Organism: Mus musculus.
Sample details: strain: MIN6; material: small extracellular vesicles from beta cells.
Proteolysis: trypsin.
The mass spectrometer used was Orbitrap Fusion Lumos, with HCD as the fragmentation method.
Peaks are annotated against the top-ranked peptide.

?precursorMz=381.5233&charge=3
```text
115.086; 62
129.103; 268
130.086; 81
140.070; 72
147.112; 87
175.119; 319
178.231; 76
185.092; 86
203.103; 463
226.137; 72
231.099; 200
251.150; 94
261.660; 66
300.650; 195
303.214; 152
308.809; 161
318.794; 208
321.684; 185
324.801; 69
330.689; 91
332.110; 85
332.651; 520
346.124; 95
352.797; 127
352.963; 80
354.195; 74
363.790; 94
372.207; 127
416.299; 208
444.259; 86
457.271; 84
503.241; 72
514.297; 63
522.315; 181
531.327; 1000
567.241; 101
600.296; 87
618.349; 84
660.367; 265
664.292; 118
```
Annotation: 147.11 -> y1 | 664.29 -> y5 | 332.65 -> y5(2+) | 251.15 -> b2 | 129.10 -> y1-H2O | 130.09 -> y1-NH3
Ranking:
1. IHEVQEEMK (prob. 80%)